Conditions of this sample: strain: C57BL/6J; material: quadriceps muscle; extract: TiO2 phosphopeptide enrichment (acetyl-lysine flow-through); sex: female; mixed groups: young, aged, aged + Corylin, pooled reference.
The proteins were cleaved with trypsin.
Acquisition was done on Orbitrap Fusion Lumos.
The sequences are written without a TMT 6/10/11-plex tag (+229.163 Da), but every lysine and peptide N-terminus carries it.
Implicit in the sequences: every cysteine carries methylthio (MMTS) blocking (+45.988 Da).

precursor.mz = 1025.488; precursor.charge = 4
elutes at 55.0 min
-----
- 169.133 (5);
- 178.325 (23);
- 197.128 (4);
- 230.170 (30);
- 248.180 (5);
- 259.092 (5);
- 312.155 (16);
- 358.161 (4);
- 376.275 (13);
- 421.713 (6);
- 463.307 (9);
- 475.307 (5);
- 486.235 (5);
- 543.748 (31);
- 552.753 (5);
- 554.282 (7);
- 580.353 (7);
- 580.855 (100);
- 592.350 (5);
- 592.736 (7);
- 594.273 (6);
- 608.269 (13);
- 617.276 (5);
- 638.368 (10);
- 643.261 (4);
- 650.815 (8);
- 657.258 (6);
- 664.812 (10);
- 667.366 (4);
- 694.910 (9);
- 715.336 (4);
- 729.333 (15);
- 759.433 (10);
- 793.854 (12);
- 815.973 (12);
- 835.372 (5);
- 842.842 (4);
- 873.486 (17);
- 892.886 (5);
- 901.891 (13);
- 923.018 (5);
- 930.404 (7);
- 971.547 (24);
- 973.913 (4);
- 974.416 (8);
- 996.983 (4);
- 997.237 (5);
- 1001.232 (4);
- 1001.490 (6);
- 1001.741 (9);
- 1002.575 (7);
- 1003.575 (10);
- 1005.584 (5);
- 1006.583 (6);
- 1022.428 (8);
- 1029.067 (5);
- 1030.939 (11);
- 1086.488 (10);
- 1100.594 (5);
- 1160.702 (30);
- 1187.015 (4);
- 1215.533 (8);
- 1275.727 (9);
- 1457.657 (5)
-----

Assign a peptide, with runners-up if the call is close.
{"EREES(+79.97)EDELEETNGSNPVDIEIDPNKESK": "high, 99%"}

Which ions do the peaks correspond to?
169.133: int. PV-CO | 197.128: int. PV | 230.170: whole tag | 259.092: int. EE | 312.155: int. PVD | 358.161: int. DEL | 376.275: y1 | 421.713: b5-H3PO4^2 | 463.307: y2 | 475.307: y4^2 | 486.235: b6-H3PO4^2 | 543.748: b7-H3PO4^2 | 554.282: int. PVDIE | 580.855: y6^2 | 592.350: y3 | 592.736: b7^2 | 608.269: b8-H3PO4^2 | 638.368: y7^2 | 657.258: b8^2 | 664.812: b9-H3PO4^2 | 667.366: int. PVDIEI | 694.910: y8^2 | 729.333: b10-H3PO4^2 | 759.433: y9^2 | 793.854: b11-H3PO4^2 | 815.973: y10^2 | 842.842: b11^2 | 873.486: y11^2 | 923.018: y12^2 | 971.547: y13^2 | 1086.488: b7-H3PO4 | 1100.594: y16^2 | 1160.702: y6 | 1215.533: b8-H3PO4 | 1275.727: y7 | 1457.657: b10-H3PO4

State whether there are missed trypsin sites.
2 skipped, after R2 and K26.

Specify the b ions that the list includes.
b7, b8 and b11.

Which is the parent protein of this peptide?
REST corepressor 1 (Rcor1, Q8CFE3), residues 250 to 278.

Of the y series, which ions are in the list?
y1, y2, y3, y4, y6, y7, y8, y9, y10, y11, y12, y13 and y16.